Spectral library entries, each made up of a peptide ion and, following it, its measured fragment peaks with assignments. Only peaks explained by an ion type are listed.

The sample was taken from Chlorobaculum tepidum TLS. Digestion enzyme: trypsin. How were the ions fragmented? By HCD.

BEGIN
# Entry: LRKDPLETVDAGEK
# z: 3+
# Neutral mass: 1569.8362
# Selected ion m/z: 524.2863
(183.149, 22) "int. PL-CO"
(211.144, 11) "int. PL"
(253.166, 14) "b2-NH3+"
(257.161, 16) "b4++"
(276.156, 17) "y2+"
(305.687, 38) "b5++"
(333.177, 33) "y3+"
(362.230, 39) "b6++"
(398.288, 13) "b3+"
(404.214, 82) "y4+"
(426.750, 19) "b7++"
(468.269, 13) "b8-H2O++"
(477.275, 12) "b8++"
(495.303, 21) "b4-H2O+"
(513.314, 88) "b4+"
(518.282, 23) "p-H2O+++"
(519.241, 82) "y5+"
(575.316, 11) "b10-H2O++"
(610.367, 24) "b5+"
(618.309, 44) "y6+"
(695.457, 13) "a6+"
(719.356, 100) "y7+"
(723.451, 19) "b6+"
(830.388, 38) "y8-H2O+"
(848.398, 85) "y8+"
(852.493, 21) "b7+"
END
P(correct): 0.99

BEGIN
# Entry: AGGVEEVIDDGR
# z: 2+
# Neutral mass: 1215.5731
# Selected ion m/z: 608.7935
(186.087, 27) "b3+"
(214.118, 5) "int. GGV"
(229.118, 6) "int. VE"
(232.140, 54) "y2+"
(257.161, 49) "a4+"
(259.093, 8) "int. EE"
(285.156, 14) "b4+"
(286.139, 6) "int. GVE"
(329.157, 4) "y3-H2O+"
(347.167, 35) "y3+"
(358.160, 7) "int. VEE"
(386.204, 6) "a5+"
(414.200, 7) "b5+"
(462.194, 29) "y4+"
(543.241, 5) "b6+"
(575.279, 49) "y5+"
(674.346, 44) "y6+"
(785.382, 8) "y7-H2O+"
(803.389, 63) "y7+"
(914.418, 20) "y8-H2O+"
(932.432, 100) "y8+"
(1088.520, 5) "y10+"
END
P(correct): 0.99

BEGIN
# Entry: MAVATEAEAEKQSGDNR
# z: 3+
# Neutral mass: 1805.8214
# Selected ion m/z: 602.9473
(183.077, 9) "int. EA-H2O"
(201.086, 16) "int. EA"
(203.085, 100) "b2+"
(289.162, 93) "y2+"
(302.135, 20) "int. ATE"
(302.154, 31) "b3+"
(373.170, 17) "int. ATEA"
(548.244, 57) "y5+"
(658.295, 21) "y6-H2O+"
(667.305, 15) "y12++"
(676.299, 49) "y6+"
(717.826, 80) "y13++"
(744.836, 14) "y14-NH3++"
(753.344, 98) "y14++"
(793.874, 17) "y15-H2O++"
(802.878, 57) "y15++"
(804.397, 43) "y7+"
(838.395, 33) "y16++"
(933.438, 36) "y8+"
(1004.476, 75) "y9+"
(1133.515, 50) "y10+"
(1204.549, 33) "y11+"
(1333.595, 19) "y12+"
END
P(correct): 0.99